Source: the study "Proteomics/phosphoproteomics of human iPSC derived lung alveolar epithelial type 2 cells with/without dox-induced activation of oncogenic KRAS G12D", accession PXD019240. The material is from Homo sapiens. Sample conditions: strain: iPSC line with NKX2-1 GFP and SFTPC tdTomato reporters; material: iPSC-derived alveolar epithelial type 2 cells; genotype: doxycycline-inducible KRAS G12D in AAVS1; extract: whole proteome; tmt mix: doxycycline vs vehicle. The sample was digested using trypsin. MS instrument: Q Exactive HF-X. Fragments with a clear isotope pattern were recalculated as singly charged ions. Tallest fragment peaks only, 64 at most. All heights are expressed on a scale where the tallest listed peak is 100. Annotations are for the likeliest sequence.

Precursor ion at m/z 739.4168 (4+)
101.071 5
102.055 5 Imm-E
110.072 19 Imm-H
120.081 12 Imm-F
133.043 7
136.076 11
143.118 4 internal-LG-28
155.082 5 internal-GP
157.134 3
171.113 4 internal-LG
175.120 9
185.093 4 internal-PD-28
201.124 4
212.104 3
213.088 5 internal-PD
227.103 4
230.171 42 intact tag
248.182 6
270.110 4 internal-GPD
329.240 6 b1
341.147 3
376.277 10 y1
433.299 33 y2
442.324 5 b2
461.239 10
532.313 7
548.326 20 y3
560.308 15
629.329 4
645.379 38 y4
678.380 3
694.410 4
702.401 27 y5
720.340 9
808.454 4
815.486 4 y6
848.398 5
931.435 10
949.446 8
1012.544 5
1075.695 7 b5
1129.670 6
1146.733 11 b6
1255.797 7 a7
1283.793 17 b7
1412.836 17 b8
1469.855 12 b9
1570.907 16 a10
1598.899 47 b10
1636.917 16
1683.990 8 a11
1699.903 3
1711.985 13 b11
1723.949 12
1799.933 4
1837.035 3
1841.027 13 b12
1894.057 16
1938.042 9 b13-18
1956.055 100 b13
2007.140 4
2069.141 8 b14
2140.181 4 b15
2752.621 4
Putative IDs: {"(tmt)-VLEFK(tmt)AHEGEIEDLALGPDGK(tmt)": 0.99}
Mods: a TMT 6/10/11-plex tag on the N-terminus, a TMT 6/10/11-plex tag on K5 and a TMT 6/10/11-plex tag on K21
Formula: C125[13C]12H219N28[15N]3O40
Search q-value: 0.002
From protein: Guanine nucleotide-exchange factor SEC12 (PREB, Q9HCU5)